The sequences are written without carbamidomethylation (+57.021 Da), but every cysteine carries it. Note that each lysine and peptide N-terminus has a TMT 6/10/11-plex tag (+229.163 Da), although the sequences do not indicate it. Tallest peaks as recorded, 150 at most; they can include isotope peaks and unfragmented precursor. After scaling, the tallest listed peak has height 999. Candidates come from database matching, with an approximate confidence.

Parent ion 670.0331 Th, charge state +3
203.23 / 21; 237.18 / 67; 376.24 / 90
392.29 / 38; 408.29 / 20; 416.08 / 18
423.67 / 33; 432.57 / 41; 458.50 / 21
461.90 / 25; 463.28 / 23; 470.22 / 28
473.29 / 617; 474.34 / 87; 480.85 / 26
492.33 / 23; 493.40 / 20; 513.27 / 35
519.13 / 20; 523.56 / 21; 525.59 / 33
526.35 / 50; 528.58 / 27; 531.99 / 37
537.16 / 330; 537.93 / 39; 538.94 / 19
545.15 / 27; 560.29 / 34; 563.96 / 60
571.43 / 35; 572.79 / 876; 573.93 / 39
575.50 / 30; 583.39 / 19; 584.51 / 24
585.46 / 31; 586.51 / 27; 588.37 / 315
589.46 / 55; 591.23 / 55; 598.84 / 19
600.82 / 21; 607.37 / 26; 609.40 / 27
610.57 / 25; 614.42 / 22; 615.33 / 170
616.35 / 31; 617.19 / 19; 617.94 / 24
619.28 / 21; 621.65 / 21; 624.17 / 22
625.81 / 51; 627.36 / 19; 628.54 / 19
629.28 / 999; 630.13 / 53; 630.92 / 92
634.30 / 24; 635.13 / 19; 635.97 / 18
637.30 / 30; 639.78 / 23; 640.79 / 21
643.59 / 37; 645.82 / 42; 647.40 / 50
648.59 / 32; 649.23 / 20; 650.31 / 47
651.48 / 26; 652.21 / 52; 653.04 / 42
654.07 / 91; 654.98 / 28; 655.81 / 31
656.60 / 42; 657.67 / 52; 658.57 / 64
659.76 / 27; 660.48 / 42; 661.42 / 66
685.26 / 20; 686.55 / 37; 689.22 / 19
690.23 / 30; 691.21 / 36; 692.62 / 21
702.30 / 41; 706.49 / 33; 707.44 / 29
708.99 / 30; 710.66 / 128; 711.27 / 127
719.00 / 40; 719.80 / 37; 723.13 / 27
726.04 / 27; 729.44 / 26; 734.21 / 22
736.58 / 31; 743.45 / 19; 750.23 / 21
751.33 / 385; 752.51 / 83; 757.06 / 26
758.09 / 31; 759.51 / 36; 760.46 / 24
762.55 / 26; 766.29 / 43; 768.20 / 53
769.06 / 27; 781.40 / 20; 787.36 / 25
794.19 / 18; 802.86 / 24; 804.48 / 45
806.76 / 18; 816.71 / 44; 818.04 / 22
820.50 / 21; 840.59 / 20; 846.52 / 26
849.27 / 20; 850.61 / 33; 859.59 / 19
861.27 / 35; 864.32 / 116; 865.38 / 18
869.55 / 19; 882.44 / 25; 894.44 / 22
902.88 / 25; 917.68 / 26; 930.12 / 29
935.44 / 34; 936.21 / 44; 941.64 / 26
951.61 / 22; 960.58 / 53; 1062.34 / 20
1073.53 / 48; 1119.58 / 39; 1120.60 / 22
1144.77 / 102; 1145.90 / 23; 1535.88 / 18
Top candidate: MLDEGANLAIYDPK, secure, 99%
Matched intensity: 49% | Protein's organism: Paratrimastix pyriformis | Order taken from the database: M1-D3, E4-N7
Fragment matches: 376.24 y1; 473.29 y2; 537.16 b8(2+); 572.79 b9(2+); 588.37 y3; 629.28 b10(2+); 710.66 y11(2+); 711.27 b11(2+); 751.33 y4; 752.51 y4 13C; 864.32 y5; 865.38 y5 13C; 960.58 b7; 1073.53 b8; 1144.77 b9 or y8-H2O

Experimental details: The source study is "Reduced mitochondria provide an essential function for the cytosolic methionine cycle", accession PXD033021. Taxonomy: Paratrimastix pyriformis. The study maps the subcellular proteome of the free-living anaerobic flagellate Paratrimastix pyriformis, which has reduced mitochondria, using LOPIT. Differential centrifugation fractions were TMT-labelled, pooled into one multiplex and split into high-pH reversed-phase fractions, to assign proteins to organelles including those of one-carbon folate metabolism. Proteins were cut into peptides with trypsin. Instrument = Orbitrap Fusion; fragmentation = CID. Expect fragment mass errors of up to 0.5 m/z.